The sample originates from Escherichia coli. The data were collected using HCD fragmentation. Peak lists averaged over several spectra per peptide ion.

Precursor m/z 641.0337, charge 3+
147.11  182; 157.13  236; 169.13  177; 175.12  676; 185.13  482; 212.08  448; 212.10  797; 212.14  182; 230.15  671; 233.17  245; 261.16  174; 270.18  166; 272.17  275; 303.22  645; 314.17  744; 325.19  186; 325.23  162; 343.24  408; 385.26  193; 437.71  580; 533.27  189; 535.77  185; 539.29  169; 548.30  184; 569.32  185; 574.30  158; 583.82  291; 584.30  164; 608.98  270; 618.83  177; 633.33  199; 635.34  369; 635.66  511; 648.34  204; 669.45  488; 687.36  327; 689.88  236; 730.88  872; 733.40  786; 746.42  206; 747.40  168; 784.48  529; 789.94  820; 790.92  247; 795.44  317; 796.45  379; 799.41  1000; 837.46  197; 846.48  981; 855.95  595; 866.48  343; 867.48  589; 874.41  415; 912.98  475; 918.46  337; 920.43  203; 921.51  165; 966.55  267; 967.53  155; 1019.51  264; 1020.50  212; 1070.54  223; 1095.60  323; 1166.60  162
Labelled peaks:
* 175.12 = y1
* 272.17 = y2
* 385.26 = y3
* 669.45 = y6
* 784.48 = y7
* 633.33 = y11(2+)
* 689.88 = y12(2+)
* 733.40 = y13(2+)
* 789.94 = y14(2+)
* 846.48 = y15(2+)
* 230.15 = b2
* 343.24 = b3
* 569.32 = b10(2+)
* 837.46 = y15-H2O(2+)
* 212.14 = b2-H2O
* 325.23 = b3-H2O
What it could be: {"TKLLSLENTHN(+0.98)GKVLPR": 0.99}
Calculated monoisotopic mass: 1920.0793 Da
Share of listed intensity explained: 30%
Cleavages seen: 10 of 16
Residues whose order the peaks leave open: T1-K2, E7-H10, G12-V14